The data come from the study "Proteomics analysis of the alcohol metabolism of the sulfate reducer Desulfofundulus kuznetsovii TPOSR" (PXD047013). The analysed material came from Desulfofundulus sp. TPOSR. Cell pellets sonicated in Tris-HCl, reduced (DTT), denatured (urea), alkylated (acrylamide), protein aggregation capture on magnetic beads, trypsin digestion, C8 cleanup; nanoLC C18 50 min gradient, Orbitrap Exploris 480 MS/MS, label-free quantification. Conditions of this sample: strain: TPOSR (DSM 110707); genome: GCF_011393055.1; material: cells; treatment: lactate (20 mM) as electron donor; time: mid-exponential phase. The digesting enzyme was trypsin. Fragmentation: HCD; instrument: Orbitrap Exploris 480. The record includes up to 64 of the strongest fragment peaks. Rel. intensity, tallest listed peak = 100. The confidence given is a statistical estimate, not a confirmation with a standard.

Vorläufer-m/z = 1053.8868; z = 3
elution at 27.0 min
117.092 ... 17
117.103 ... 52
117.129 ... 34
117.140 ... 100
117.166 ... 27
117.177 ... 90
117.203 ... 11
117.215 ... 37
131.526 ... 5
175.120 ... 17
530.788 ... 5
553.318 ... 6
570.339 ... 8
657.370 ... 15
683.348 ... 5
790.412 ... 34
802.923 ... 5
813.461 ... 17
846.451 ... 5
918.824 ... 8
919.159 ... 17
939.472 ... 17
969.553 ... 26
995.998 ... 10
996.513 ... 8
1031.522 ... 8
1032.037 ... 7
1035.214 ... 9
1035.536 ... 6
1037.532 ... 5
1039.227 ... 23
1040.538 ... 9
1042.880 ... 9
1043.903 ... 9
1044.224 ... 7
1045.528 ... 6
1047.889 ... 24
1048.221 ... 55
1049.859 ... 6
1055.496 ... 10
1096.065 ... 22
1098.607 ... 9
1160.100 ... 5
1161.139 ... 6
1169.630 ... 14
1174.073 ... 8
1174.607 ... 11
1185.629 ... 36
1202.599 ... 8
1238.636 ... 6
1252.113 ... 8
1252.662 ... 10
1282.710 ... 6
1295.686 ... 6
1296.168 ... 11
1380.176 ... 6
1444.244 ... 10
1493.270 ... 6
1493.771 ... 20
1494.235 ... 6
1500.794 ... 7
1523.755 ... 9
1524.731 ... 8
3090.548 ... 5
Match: YLERLDRNGVTTVSSGEIAEGVGVSPAQVR (0.90)
Theoretical neutral mass: 3158.6320 Da | Matched intensity: 40% | Observed mass: 3158.639 Da
Ions assigned:
- y(1), 175.120
- y(5), 570.339
- y(6), 657.370
- y(8), 813.461
- y(10), 969.553
- y(11), 1098.607
- y(12), 1169.630
- y(13), 1282.710
- y(24)^2, 1185.629
- y(27)^3, 918.824
- b(6), 790.412
- b(8)^2, 530.788
- b(14)^2, 802.923
- b(15)^2, 846.451
- b(17)^2, 939.472
- b(18)^2, 995.998
- b(19)^2, 1031.522
- b(20)^2, 1096.065
- b(23)^2, 1202.599
- b(29)^2, 1493.270
- y(5)-17, 553.318
- b(13)-17, 1500.794
- prec-18^3, 1047.889
- prec-17^3, 1048.221
- y(27)^3 iso1, 919.159
- b(29)^2 iso1, 1493.771